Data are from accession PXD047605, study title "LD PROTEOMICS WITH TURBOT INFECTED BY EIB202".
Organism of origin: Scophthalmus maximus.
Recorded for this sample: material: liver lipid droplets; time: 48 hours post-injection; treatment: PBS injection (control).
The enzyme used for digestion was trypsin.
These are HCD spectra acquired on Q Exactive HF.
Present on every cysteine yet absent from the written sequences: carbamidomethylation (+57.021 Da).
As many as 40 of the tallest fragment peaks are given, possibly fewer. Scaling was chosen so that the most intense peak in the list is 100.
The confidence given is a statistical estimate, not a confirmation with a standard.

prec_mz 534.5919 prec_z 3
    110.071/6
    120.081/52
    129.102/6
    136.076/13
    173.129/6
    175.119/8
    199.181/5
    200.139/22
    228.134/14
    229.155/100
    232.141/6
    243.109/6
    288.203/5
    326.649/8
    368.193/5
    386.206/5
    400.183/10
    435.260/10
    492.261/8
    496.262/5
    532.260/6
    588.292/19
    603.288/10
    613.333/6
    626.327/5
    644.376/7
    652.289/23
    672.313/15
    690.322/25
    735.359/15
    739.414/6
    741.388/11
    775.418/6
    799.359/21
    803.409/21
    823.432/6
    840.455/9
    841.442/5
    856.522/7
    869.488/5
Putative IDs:
  RM(+15.99)DLASLFCM(+15.99)IGR (99%)
Modified residues: oxidation on M2 and oxidation on M10 | Molecular formula: C66H112N20O20S3 | Intensity explained: 50% | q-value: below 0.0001 | Precursor neutral mass: 1600.754 Da | Stretches of unproven order: R1-L4, M10-I11
Ion assignments: 120.081 Imm-F | 175.119 y1 | 232.141 y2 | 326.649 y5^2 | 400.183 y6^2 | 492.261 y4 | 532.260 b4 | 588.292 y5-CH4SO | 603.288 b5 | 626.327 b6-CH4SO | 652.289 y5 | 672.313 b6-H2O | 690.322 b6 | 735.359 y6-CH4SO | 739.414 b7-CH4SO | 775.418 a7 | 799.359 y6 | 803.409 b7